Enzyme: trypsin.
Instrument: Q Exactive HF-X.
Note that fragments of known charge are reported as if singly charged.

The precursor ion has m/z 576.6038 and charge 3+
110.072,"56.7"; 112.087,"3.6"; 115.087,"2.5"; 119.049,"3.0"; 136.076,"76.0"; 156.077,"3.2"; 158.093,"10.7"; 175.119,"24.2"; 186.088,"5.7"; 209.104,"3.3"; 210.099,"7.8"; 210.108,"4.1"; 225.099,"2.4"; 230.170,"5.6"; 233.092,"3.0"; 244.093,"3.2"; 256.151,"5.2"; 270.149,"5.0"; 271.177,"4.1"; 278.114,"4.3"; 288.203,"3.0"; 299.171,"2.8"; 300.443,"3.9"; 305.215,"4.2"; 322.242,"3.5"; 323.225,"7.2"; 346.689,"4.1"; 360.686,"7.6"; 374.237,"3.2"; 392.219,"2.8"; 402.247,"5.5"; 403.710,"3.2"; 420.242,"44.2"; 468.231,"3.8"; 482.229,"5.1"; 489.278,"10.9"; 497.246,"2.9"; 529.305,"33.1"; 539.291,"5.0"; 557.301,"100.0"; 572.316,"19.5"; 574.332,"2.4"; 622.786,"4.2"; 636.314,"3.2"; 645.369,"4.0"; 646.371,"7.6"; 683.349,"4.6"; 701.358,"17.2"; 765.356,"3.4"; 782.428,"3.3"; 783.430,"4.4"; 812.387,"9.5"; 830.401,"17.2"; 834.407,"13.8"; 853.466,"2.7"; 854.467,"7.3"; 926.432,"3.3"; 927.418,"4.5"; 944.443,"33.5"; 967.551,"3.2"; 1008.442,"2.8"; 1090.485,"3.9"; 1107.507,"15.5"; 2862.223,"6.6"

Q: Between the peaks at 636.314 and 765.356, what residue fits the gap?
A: The spacing of 129.042 matches glutamate (E), whose residue mass is 129.043.

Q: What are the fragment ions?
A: y1 +R at 175.119, y2 +L at 288.203, y3 +N at 402.247, y4 +S at 489.278, y5 +M(+15.99) at 636.314, y6 +E at 765.356, y8 +NE at 1008.442, b1 +(+304.21)-N(+0.98) at 420.242, b2 +H at 557.301, b3++ +Y at 360.686, b4 +N at 834.407, b5++ +E at 482.229, y1-NH3 at 158.093, y2-NH3 at 271.177, y5-CH4SO at 572.316, y6-CH4SO at 701.358, y7-CH4SO at 830.401, y8-CH4SO at 944.443, y9-CH4SO at 1107.507, b2-H2O at 539.291, b2-H2O++ at 270.149, a2 at 529.305, int. NE at 244.093, int. YN at 278.114, immonium H at 110.072, immonium R-NH3 at 112.087, immonium Y at 136.076, tag ion at 305.215

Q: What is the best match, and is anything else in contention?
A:
#1 (+304.21)-N(+0.98)HYNEEM(+15.99)SNLR (prob. 99%)